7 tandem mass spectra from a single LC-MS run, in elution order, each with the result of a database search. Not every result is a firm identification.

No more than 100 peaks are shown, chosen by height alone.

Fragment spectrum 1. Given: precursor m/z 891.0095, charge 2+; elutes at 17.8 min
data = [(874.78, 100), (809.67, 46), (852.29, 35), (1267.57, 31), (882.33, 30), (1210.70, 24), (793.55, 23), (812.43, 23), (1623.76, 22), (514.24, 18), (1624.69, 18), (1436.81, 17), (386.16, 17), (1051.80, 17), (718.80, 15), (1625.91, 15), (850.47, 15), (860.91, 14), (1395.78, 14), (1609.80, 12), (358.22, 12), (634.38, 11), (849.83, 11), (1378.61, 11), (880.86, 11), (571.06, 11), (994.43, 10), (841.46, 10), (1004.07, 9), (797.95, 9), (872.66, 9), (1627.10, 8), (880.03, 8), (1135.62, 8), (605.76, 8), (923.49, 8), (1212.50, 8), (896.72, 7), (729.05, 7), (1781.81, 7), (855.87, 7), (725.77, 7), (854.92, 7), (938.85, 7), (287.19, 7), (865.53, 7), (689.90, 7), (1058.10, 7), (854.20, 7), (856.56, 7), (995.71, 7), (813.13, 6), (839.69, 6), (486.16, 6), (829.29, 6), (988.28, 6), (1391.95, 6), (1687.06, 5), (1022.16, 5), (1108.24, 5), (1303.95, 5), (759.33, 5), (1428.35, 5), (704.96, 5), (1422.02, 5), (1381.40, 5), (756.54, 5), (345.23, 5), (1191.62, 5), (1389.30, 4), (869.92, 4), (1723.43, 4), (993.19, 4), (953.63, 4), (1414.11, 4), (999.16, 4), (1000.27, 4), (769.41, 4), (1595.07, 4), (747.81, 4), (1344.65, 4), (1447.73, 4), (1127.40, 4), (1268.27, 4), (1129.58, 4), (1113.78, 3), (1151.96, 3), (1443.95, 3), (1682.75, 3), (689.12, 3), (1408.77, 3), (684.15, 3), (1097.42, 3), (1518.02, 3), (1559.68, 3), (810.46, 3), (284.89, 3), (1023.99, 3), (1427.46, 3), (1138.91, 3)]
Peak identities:
345.23: y3
759.33: y5
1210.70: y10
605.76: y10(2+)
1267.57: y11
634.38: y11(2+)
1395.78: y12
287.19: b1
386.16: b2
514.24: b3
571.06: b4
1436.81: b11
718.80: b11(2+)
812.43: y6-H2O
1378.61: y12-NH3
358.22: a2
486.16: a3
769.41: a6
923.49: a8
994.43: a9
1408.77: a11
882.33: precursor-H2O(2+)
Candidate: [+229.1629]-GVQGP[+15.9949]P[+15.9949]GPAGK[+229.1629]P[+15.9949]GR, 60% or [+229.1629]-GVQGPP[+15.9949]GP[+15.9949]AGK[+229.1629]P[+15.9949]GR, 10%
The site of the modification is ambiguous.
Observed mass: 1780.004 Da

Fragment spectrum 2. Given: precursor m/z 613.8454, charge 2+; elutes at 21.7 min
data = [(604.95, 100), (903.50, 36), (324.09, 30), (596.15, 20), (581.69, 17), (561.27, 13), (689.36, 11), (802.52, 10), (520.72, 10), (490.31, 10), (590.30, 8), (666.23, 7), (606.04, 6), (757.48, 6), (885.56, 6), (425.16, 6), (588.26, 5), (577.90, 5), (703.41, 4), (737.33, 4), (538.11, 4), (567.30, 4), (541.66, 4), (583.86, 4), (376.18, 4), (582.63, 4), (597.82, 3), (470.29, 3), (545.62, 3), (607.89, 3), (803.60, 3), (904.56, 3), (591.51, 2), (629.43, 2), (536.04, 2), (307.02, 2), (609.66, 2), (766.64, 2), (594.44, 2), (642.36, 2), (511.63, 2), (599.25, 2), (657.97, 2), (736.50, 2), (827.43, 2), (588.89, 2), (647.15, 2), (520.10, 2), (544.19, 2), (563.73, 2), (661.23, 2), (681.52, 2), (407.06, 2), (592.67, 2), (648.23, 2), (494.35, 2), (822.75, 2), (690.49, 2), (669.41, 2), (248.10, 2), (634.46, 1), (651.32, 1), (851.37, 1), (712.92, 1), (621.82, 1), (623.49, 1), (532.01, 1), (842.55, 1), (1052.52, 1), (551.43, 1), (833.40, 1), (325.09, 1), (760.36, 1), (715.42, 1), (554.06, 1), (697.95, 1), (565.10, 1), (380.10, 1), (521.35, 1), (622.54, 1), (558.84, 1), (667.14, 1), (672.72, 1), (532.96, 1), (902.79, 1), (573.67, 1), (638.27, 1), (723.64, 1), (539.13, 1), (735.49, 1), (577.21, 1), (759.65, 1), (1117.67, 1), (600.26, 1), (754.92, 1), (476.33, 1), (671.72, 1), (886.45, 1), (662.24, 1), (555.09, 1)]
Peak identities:
376.18: y1
490.31: y2
561.27: y3
689.36: y4
802.52: y5
903.50: y6
520.72: y7(2+)
324.09: b2
425.16: b3
538.11: b4
666.23: b5
737.33: b6
885.56: y6-H2O
604.95: precursor-H2O(2+)
539.13: b4 isotope
667.14: b5 isotope
690.49: y4 isotope
803.60: y5 isotope
904.56: y6 isotope
Candidate: WHTLQANK[+229.1629], 99%
Observed mass: 1225.676 Da; Residues the ladder does not order: none

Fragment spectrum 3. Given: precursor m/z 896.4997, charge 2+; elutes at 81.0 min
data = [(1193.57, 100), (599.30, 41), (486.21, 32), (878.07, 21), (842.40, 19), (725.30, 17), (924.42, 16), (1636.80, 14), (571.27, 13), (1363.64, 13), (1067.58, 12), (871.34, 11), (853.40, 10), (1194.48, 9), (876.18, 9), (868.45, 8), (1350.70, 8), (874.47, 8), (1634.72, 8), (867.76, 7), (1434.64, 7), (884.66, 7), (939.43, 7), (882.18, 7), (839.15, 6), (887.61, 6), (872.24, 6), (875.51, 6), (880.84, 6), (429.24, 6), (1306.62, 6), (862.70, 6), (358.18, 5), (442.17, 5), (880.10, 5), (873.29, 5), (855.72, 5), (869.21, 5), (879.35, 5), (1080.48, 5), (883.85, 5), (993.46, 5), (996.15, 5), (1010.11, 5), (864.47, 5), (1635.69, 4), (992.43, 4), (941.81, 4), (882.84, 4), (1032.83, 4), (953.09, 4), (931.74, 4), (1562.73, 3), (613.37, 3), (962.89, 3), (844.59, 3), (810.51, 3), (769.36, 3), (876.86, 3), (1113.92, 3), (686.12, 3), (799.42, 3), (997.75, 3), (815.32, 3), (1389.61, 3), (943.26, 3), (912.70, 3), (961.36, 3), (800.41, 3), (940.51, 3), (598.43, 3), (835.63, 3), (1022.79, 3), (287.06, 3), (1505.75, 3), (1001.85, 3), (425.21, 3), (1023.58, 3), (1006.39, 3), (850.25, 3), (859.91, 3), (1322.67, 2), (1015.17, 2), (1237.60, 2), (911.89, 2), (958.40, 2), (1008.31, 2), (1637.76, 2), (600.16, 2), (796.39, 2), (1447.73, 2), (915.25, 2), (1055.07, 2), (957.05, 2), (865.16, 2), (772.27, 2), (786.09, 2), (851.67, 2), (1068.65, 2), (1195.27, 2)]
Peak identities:
442.17: y4
725.30: y7
796.39: y8
853.40: y9
924.42: y10
1080.48: y12
1193.57: y13
1306.62: y14
1363.64: y15
1434.64: y16
1505.75: y17
287.06: b1
358.18: b2
429.24: b3
486.21: b4
599.30: b5
769.36: b7
868.45: b8
939.43: b9
1067.58: b11
1237.60: b13
1350.70: b14
425.21: y4-NH3
571.27: a5
1322.67: a14
600.16: b5 isotope
940.51: b9 isotope
1068.65: b11 isotope
1194.48: y13 isotope
Candidate: [+229.1629]-GAAGLP[+15.9949]GVAGAP[+15.9949]GLP[+15.9949]GPR, 60% or [+229.1629]-GAAGLP[+15.9949]GVAGAP[+15.9949]GLPGP[+15.9949]R, 10%
The site of the modification is ambiguous.
Observed mass: 1790.985 Da

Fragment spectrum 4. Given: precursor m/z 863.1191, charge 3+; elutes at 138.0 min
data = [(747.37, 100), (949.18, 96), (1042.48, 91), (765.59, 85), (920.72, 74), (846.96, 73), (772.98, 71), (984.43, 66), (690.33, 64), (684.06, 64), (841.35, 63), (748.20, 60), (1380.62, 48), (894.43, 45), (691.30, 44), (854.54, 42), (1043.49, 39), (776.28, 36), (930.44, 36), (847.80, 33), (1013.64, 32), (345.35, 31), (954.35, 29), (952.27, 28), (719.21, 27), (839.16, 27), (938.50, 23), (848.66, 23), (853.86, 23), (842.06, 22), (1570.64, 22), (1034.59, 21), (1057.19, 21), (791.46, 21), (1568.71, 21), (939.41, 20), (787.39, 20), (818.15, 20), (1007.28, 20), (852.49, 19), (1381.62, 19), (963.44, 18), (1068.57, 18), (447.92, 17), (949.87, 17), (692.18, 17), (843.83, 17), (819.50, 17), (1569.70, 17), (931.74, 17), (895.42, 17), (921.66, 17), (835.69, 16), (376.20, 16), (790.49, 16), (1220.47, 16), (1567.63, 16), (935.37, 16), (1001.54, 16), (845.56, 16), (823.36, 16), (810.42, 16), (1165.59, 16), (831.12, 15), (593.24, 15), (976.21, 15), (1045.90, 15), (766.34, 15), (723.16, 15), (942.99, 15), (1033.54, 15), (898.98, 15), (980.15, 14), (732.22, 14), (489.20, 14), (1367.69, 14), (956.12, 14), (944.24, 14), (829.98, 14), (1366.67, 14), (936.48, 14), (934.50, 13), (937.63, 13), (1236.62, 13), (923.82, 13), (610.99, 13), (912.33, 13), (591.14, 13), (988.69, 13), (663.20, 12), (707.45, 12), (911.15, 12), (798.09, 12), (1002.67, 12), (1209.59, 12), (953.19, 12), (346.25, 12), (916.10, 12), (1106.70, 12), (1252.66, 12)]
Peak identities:
376.20: y1
593.24: y3
690.33: y4
747.37: y5
894.43: y6
447.92: y6(2+)
1220.47: y8
610.99: y8(2+)
772.98: y11(2+)
1042.48: b9
1366.67: b12
684.06: b12(2+)
765.59: b13(2+)
846.96: b14(2+)
920.72: b15(2+)
949.18: b16(2+)
748.20: y5 isotope
895.42: y6 isotope
1043.49: b9 isotope
1367.69: b12 isotope
Candidate: [+229.1629]-QLGSAGEGLPQVYYFGPC[+57.0215]GK[+229.1629] as its M+1 isotope, 80% or [+229.1629]-Q[+0.9840]LGSAGEGLPQVYYFGPC[+57.0215]GK[+229.1629], 5%
A deamidated peptide is hard to tell from a heavier isotope of the unmodified one.
Observed mass: 2586.335 Da (M+1 peak)

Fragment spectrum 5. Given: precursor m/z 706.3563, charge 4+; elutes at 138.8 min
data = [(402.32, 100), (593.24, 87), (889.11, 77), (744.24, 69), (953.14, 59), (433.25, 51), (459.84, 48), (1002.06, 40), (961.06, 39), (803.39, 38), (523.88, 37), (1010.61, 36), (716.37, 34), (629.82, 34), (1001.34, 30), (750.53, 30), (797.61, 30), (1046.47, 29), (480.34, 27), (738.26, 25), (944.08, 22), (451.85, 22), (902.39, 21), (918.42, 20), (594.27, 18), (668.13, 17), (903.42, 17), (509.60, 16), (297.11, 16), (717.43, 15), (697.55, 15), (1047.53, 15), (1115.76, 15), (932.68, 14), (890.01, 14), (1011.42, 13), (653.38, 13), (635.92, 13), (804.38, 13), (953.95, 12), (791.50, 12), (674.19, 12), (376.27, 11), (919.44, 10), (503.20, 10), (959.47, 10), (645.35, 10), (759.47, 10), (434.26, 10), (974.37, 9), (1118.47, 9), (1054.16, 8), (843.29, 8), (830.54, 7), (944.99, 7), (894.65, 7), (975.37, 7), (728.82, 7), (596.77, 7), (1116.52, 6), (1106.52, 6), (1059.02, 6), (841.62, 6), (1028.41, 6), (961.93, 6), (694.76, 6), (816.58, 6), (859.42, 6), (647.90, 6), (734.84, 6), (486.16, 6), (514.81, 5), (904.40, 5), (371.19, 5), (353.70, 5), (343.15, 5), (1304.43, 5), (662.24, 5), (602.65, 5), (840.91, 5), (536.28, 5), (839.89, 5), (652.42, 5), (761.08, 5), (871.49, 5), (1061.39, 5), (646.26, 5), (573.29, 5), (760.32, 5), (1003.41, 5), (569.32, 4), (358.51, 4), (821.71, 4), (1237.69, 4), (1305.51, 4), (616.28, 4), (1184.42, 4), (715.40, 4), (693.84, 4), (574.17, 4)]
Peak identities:
376.27: y1
433.25: y2
593.24: y3
297.11: y3(2+)
353.70: y4(2+)
803.39: y5
402.32: y5(2+)
918.42: y6
459.84: y6(2+)
573.29: y8(2+)
653.38: y9(2+)
889.11: y13(2+)
932.68: y14(2+)
961.06: y15(2+)
1054.16: y16(2+)
645.35: b5
716.37: b6
902.39: b7
451.85: b7(2+)
959.47: b8
480.34: b8(2+)
1046.47: b9
523.88: b9(2+)
652.42: b11(2+)
759.47: b13(2+)
953.14: b16(2+)
1010.61: b17(2+)
1059.02: b18(2+)
1115.76: b19(2+)
750.53: b13-H2O(2+)
944.08: b16-H2O(2+)
1001.34: b17-H2O(2+)
1106.52: b19-H2O(2+)
434.26: y2 isotope
594.27: y3 isotope
646.26: b5 isotope
717.43: b6 isotope
804.38: y5 isotope
919.44: y6 isotope
1047.53: b9 isotope
Candidate: [+229.1629]-SSLGAAWGSPC[+57.0215]TLC[+57.0215]QVDPIC[+57.0215]GK[+229.1629], 99%
Observed mass: 2821.396 Da; Peptide ends: one end was not made by the enzyme; Residues the ladder does not order: S1-A5, P10-C11, T12-L13, Q15-V16

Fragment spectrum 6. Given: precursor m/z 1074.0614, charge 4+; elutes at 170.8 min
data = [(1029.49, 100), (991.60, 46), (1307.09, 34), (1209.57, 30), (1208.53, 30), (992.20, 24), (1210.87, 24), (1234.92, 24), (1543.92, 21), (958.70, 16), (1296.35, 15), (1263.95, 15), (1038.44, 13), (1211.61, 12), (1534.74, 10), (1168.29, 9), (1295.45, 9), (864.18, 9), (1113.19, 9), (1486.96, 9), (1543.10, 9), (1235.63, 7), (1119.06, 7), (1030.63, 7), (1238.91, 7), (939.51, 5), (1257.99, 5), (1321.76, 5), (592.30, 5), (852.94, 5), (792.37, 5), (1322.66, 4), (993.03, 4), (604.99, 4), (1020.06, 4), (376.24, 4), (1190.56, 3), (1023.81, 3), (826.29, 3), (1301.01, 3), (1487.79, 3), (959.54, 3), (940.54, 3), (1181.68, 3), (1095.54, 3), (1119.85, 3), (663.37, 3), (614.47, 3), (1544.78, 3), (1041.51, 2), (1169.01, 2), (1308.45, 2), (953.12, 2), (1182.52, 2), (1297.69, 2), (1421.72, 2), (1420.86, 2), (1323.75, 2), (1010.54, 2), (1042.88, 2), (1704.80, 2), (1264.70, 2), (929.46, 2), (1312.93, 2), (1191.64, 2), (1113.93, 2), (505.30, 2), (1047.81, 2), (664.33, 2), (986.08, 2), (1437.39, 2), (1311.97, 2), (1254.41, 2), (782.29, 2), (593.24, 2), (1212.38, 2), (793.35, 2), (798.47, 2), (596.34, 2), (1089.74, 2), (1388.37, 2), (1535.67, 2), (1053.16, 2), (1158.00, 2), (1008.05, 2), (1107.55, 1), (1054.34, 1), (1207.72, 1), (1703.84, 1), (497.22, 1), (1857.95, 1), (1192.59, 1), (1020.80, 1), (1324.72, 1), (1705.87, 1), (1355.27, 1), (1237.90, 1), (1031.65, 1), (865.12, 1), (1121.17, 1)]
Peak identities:
376.24: y1
592.30: y3
663.37: y4
792.37: y5
939.51: y6
1010.54: y7
1208.53: y9
604.99: y9(2+)
1321.76: y10
1420.86: y11
1041.51: b8
1181.68: b19(2+)
1295.45: b21(2+)
864.18: b21(3+)
958.70: b24(3+)
1486.96: b25(2+)
991.60: b25(3+)
1543.10: b26(2+)
1029.49: b26(3+)
1168.29: b30(3+)
1234.92: b32(3+)
1263.95: b33(3+)
1307.09: b34(3+)
1190.56: y9-H2O
1704.80: y29-H2O(2+)
1209.57: b10-H2O
1210.87: b10-NH3 or b31(3+)
1534.74: b26-NH3(2+) or b26-H2O(2+)
593.24: y3 isotope
793.35: y5 isotope
940.54: y6 isotope
1191.64: y9-H2O isotope
1322.66: y10 isotope
1421.72: y11 isotope
Candidate: [+229.1629]-LGTIRPSSSVM[+15.9949]NMHEIYTVLN[+0.9840]PGEVLPTAFEASEK[+229.1629], 30% or [+229.1629]-LGTIRPSSSVMN[+0.9840]M[+15.9949]HEIYTVLNPGEVLPTAFEASEK[+229.1629], 20% or [+229.1629]-LGTIRPSSSVM[+15.9949]N[+0.9840]MHEIYTVLNPGEVLPTAFEASEK[+229.1629], 20% or [+229.1629]-LGTIRPSSSVMN[+0.9840]MHEIYTVLNP[+15.9949]GEVLPTAFEASEK[+229.1629], 10%
The site of the modification is ambiguous.
Observed mass: 4292.216 Da

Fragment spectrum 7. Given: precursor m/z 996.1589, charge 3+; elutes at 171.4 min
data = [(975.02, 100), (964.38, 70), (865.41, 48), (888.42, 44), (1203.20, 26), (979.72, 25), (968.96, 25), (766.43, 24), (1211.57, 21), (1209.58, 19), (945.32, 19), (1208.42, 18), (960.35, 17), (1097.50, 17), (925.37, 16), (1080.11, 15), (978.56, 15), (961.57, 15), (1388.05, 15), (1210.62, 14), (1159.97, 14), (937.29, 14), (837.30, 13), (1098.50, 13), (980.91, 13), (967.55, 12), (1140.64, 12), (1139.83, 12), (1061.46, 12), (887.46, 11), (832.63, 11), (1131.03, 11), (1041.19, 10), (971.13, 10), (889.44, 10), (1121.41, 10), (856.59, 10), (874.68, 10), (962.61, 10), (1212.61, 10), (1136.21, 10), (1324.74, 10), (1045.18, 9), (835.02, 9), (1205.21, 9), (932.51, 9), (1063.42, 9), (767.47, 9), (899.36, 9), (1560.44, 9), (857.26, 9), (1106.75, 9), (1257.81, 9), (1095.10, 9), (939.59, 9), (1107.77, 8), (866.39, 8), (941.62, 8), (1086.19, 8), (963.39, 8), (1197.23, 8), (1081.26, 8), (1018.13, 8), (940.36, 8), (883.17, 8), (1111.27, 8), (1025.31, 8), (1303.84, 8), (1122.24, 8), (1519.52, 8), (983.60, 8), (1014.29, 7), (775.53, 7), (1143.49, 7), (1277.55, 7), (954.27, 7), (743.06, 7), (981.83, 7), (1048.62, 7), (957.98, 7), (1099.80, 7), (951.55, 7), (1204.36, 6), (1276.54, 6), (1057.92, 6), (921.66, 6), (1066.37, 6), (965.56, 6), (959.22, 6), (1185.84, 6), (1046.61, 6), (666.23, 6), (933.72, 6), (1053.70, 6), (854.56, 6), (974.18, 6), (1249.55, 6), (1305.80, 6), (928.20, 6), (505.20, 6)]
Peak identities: no ion series assigned
Candidate: no confident match
Observed mass: 2985.455 Da

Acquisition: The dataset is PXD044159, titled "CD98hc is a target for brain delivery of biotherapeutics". Source species: Homo sapiens. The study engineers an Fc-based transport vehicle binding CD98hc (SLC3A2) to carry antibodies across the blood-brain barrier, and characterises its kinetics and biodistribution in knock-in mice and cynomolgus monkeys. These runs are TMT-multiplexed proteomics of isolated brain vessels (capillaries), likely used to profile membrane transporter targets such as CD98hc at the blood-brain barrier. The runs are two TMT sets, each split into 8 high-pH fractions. Digest: trypsin. Peptides were fragmented with CID and the spectra were recorded on Orbitrap Fusion. MS2 resolution: low (0.5 m/z tolerance).